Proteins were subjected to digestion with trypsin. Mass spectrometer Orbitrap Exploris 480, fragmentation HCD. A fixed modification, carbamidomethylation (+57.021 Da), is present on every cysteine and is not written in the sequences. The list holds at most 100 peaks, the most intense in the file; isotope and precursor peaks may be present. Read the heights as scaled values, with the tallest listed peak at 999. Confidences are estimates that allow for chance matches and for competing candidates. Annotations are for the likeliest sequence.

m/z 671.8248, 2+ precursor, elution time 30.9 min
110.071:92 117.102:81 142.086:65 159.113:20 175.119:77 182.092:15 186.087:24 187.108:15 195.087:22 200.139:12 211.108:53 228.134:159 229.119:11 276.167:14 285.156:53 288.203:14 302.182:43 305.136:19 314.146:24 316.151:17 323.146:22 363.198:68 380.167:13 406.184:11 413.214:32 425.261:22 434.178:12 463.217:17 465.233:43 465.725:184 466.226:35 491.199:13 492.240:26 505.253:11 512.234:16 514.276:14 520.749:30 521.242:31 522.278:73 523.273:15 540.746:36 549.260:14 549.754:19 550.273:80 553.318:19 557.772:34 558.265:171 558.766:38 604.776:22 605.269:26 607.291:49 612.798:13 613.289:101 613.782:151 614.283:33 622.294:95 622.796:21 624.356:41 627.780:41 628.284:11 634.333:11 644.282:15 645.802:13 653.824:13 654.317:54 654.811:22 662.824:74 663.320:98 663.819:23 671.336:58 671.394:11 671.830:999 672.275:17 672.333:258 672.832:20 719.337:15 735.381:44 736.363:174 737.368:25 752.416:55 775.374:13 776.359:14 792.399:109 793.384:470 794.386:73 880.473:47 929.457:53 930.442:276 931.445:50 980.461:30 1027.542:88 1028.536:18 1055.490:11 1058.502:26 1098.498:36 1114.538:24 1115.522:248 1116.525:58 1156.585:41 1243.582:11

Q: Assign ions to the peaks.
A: 110.071 = imm H, 175.119 = y1, 186.087 = internal-QG, 195.087 = internal-HG, 200.139 = a2, 211.108 = b2-NH3, 228.134 = b2, 276.167 = y2, 285.156 = b3, 314.146 = internal-QGQ, 323.146 = internal-GQH, 363.198 = y3, 380.167 = internal-GQHG, 413.214 = b4, 465.725 = y8^2, 466.226 = y8^2 M+1, 492.240 = y4, 520.749 = y9-H2O^2, 521.242 = y9-NH3^2, 522.278 = a5, 549.260 = y10-H2O^2, 549.754 = y10-NH3^2, 550.273 = b5, 558.265 = y10^2, 558.766 = y10^2 M+1, 607.291 = b6, 613.289 = y11-H2O^2, 613.782 = y11-NH3^2, 614.283 = y11-NH3^2 M+1, 622.294 = y11^2, 622.796 = y11^2 M+1, 662.824 = precursor-H2O^2, 663.320 = precursor-NH3^2, 663.819 = precursor-NH3^2 M+1, 671.830 = precursor^2, 672.333 = precursor^2 M+1, 672.832 = precursor^2 M+2, 719.337 = y6-NH3, 736.363 = y6, 737.368 = y6 M+1, 775.374 = y7-H2O, 776.359 = y7-NH3, 793.384 = y7, 794.386 = y7 M+1, 930.442 = y8, 931.445 = y8 M+1, 980.461 = b9, 1058.502 = y9, 1098.498 = y10-NH3, 1115.522 = y10, 1116.525 = y10 M+1, 1243.582 = y11

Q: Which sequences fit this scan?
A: VQGQHGPFQ(deam)STR (99%)

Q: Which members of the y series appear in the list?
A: y1, y2, y3, y4, y6, y7, y8, y9, y10 and y11.

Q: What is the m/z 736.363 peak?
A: m/z 736.363 is y6: the last 6 residues (PFQSTR), charge 1+.

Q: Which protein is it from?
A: Napin-1A (P24565, Brassica napus), residues 70 to 81; the same sequence is also encoded elsewhere (other genes: 3).